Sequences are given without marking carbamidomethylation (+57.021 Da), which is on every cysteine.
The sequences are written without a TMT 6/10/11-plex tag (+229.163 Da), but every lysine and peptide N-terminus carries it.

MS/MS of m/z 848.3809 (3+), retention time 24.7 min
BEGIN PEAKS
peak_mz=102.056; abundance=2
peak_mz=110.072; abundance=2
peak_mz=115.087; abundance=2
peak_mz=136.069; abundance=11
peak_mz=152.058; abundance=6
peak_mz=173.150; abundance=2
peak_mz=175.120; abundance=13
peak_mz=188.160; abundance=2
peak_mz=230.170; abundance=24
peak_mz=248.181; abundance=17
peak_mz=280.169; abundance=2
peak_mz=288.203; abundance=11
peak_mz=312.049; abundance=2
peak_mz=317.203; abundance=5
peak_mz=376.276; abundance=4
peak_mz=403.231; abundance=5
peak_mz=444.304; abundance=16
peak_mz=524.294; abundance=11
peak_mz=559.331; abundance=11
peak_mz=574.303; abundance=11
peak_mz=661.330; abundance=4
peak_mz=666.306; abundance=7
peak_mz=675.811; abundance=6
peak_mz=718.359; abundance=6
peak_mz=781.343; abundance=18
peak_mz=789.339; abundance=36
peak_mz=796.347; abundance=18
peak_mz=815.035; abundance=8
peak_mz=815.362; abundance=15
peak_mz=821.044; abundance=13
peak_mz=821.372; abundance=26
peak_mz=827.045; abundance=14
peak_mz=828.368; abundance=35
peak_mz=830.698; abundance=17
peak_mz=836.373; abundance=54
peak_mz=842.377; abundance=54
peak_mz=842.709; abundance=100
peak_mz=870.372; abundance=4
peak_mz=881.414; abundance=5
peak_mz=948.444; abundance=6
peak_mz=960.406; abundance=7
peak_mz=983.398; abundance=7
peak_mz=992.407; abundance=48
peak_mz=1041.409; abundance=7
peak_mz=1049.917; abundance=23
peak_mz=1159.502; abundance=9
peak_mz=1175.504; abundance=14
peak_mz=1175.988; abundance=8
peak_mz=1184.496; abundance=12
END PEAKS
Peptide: SQESGYYDRM(ox)DYEDDRLR
Reliability: 0.99
Chemical formula: C103[13C]4H160N29[15N]O40S
Precursor mass error: -1.0 ppm
Share of listed intensity explained: 45%
Bond coverage: 11 of 17
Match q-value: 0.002
Species: Homo sapiens
Precursor neutral mass: 2542.121 Da
Order not fixed by the main ion series: Q2-E3, Y7-D8, R9-D11, Y12-D14
Peak annotations: precursor-NH3³⁺ at 842.709, precursor-H2O³⁺ at 842.377, b11²⁺ at 789.339, cleaved tag at 230.170, y3 at 444.304, precursor-CH4SO³⁺ at 827.045, y1 at 175.120, y2 at 288.203, b3 at 574.303, y4 at 559.331, b8 at 1159.502, b15-H2O²⁺ at 1041.409, b5 at 718.359, y7-H2O at 948.444, b6 at 881.414, b1 at 317.203, b4 at 661.330, imm E at 102.056, y4²⁺ at 280.169

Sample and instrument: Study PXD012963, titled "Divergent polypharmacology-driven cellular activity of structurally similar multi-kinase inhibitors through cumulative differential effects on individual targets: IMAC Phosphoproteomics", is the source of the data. The sample was prepared from Homo sapiens. H1155 cells treated 3 h with 1 µM drug or DMSO; TMT 6-plex labelling, basic pH reversed-phase fractionation into 12 fractions, IMAC phosphopeptide enrichment; nano C18 LC, 120 min gradient, Q Exactive Plus data-dependent MS/MS. Conditions of this sample: strain: NCI-H1155; material: cells; health: lung cancer cell line; dose: 1 µM; time: 3 h; extract: IMAC phosphopeptide enrichment; tmt channels: DMSO vehicle, foretinib, cabozantinib (duplicates each). Proteins were cut into peptides with trypsin.